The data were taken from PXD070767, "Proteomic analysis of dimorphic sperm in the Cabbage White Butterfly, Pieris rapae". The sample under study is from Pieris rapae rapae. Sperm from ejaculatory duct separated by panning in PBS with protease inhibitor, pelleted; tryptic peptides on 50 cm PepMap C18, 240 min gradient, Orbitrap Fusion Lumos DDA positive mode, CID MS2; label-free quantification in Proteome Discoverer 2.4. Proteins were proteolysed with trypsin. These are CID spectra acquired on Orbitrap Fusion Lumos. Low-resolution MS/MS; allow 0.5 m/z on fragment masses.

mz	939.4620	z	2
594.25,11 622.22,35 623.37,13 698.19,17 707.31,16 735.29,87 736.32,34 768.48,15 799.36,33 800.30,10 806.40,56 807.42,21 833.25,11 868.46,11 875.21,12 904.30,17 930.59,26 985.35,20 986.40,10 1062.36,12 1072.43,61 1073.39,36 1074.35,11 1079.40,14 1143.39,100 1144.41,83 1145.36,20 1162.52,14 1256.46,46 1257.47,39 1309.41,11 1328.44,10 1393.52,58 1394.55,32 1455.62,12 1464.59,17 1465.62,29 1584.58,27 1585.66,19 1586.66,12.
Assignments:
- 698.19: y(5)
- 799.36: y(6) +T
- 985.35: y(7) +W
- 1072.43: y(8) +S
- 1143.39: y(9) +A
- 1256.46: y(10) +L
- 1393.52: y(11) +H
- 1464.59: y(12) +A
- 768.48: y(13)^2+ +A
- 833.25: y(14)^2+ +E
- 868.46: y(15)^2+ +A
- 904.30: y(16)^2+ +A
- 622.22: b(7)
- 735.29: b(8) +L
- 806.40: b(9) +A
- 1079.40: b(11) +SW
- 1455.62: b(14) +TFQ
- 1584.58: b(15) +E
- 1162.52: b(12)-H2O
- 594.25: a(7)
- 707.31: a(8)
- 930.59: p-H2O^2+
- 623.37: b(7) isotope
- 736.32: b(8) isotope
- 800.30: y(6) isotope
- 807.42: b(9) isotope
- 986.40: y(7) isotope
- 1073.39: y(8) isotope
- 1144.41: y(9) isotope
- 1257.47: y(10) isotope
- 1394.55: y(11) isotope
- 1585.66: b(15) isotope
Candidate sequences:
1) AAAEAAHLASWTFQEFK [99%]
Mods: none | Calculated mass: 1876.9108 Da | Intensity explained: 90% | Source protein: Cytosol aminopeptidase (A0A220K8P1) | Protein positions: 80-96